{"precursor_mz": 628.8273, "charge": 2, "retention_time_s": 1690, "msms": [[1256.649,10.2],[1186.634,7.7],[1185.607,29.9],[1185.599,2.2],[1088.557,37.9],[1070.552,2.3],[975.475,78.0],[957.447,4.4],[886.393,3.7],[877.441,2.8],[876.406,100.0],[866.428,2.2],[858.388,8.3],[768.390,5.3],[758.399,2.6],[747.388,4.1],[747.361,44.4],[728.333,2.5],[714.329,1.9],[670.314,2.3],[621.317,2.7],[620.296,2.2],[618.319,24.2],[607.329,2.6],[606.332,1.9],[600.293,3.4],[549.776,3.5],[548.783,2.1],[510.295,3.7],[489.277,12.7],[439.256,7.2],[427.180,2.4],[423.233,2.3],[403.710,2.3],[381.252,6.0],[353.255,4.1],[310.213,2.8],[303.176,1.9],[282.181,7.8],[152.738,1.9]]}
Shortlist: {"APLVEEESVQR": 0.99}
Intensity explained: 85%
Cleavages seen: 8 of 10
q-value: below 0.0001
Neutral mass: 1255.640 Da
Residues the ladder does not order: S8-V9, Q10-R11
Matched peaks: b3 282.18, y2 303.18, int PLV 310.21, a4 353.26, b4 381.25, int PLVE 439.26, y4 489.28, b5 510.30, y5 618.32, b6-H2O 621.32, y6 747.36, y7-H2O 858.39, y7 876.41, y8 975.48, y9-H2O 1070.55, y9 1088.56, y10 1185.61, p 1256.65

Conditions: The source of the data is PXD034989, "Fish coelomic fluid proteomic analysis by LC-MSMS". Peptides were generated by digestion with trypsin. The spectra were recorded on timsTOF Pro.